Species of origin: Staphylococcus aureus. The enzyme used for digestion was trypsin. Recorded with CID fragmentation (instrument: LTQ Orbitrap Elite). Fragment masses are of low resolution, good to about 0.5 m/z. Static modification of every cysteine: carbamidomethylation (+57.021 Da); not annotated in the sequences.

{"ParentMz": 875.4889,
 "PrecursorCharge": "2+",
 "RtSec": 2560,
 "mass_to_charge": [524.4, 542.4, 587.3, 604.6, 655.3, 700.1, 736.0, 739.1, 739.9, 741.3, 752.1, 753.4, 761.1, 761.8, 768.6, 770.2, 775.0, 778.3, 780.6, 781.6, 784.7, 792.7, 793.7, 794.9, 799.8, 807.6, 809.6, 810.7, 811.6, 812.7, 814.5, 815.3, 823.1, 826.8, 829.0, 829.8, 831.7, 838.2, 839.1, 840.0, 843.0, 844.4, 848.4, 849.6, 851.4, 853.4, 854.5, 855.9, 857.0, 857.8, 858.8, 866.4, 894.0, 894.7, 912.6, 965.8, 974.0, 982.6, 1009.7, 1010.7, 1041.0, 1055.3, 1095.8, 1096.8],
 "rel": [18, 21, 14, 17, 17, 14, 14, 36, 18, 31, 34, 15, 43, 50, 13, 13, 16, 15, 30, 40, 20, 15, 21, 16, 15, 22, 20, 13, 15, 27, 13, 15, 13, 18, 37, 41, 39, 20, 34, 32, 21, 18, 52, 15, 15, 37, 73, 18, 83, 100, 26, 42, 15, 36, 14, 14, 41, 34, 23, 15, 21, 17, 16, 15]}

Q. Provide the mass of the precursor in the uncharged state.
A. 1748.963 Da, which is the difference m/z − 1.00728 multiplied by 2.

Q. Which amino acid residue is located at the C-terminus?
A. Lysine, K.

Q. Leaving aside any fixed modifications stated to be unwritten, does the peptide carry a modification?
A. Yes. What should be reported: cyclisation to pyroglutamate on the N-terminus.

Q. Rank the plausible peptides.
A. (pyro)-QTLSEILKIHQEVTK
Match probability: 95%
Alternatives: none

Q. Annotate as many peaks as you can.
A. 604.6 -> y5 | 741.3 -> y6 | 854.5 -> y7 | 982.6 -> y8 | 1095.8 -> y9 | 542.4 -> b5 | 655.3 -> b6 | 768.6 -> b7 | 1009.7 -> b9 | 587.3 -> y5-NH3 | 524.4 -> b5-H2O | 866.4 -> prec-H2O++ | 1010.7 -> b9 M+1

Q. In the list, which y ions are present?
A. y5, y6, y7, y8 and y9.

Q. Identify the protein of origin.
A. Acetyl-coenzyme A carboxylase carboxyl transferase subunit beta (accD, Q99TG2), residues 271 to 285.

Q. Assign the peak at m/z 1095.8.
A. At m/z 1095.8: y9, corresponding to the last 9 residues (LKIHQEVTK), charge 1+.